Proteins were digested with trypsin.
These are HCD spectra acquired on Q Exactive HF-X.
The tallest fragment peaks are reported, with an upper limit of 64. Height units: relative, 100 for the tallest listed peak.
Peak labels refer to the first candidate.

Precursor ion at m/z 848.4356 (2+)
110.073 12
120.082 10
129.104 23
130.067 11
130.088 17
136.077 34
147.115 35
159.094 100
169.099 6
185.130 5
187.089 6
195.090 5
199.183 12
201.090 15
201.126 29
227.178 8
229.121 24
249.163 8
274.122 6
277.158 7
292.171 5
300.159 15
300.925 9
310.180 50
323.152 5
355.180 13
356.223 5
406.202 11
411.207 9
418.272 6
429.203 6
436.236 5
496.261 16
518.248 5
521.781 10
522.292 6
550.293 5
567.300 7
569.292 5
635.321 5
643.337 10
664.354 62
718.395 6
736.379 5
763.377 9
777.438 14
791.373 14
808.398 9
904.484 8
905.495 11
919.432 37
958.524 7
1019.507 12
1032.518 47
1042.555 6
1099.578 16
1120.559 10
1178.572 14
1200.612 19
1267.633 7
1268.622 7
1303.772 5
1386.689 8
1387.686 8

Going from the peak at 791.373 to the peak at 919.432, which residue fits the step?
For a gap of 128.059, the match is glutamine (Q), with residue mass 128.059.

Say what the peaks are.
147.115 y1, 310.180 y2, 496.261 y3, 567.300 y4, 664.354 y5, 777.438 y6, 905.495 y7, 1042.555 y8, 521.781 y8^2, 1099.578 y9, 550.293 y9^2, 643.337 y10^2, 736.379 y11^2, 411.207 b3, 791.373 b6, 919.432 b7, 1032.518 b8, 1200.612 b10, 1386.689 b11, 129.104 y1-H2O, 130.088 y1-NH3, 292.171 y2-H2O, 763.377 a6, 169.099 int PA, 195.090 int GH, 323.152 int GHQ, 355.180 int PAW, 436.236 int GHQI, 518.248 int PAWY, 110.073 imm(H), 136.077 imm(Y), 159.094 imm(W), 1387.686 b11 13C

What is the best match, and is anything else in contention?
(-17.03)-QLWWGHQIPAWYK
Certainty: confident, 99%
Likely interfering peptide: DIAEFTDWNWSALK (2+, m/z 848.41): 229.121 b2, 300.159 b3, 418.272 y4, 429.203 b4, 718.395 y6, 904.484 y7, 1019.507 y8, 1120.559 y9, 1267.633 y10